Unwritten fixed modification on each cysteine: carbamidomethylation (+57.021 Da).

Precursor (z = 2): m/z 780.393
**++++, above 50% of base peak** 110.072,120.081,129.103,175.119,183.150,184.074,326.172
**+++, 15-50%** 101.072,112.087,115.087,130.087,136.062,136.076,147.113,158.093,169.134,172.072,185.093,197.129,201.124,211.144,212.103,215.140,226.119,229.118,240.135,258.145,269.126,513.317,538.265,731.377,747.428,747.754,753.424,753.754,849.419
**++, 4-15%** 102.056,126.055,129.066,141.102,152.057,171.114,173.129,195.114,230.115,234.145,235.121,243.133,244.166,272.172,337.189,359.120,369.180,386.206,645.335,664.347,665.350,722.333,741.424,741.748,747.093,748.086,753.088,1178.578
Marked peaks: 147.11 is y1; 849.42 is y7; 1178.58 is y10; 172.07 is b2; 269.13 is b3; 129.10 is y1-H2O; 130.09 is y1-NH3; 258.15 is y2-NH3; 386.21 is y3-H2O; 101.07 is imm. Q; 102.06 is imm. E
Leading candidate: GNPLDTLCATLEQK
Chance of being right: 0.90
Next best: none
Modifications: only the fixed ones; Formula: C65H110N18O24S; Explained intensity: 18%; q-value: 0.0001; From protein: Saccharopine dehydrogenase [NADP(+), L-glutamate-forming] (NCU03748, F5HDY3); Residues: 335-348; Organism: Neurospora crassa; Residues the ladder does not order: G1-N2, D5-L7, C8-Q13

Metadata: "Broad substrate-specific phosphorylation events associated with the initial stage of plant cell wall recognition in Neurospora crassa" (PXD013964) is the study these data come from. Organism: Neurospora crassa. Sample details: strain: FGSC 2489; genotype: wild type; medium: Vogel's salts, pre-grown on 2% sucrose; treatment: D-xylose; dose: 2 mM; time: 2 minute; extract: IMAC phosphopeptide enrichment. The protease used was trypsin. These spectra were measured on Q Exactive.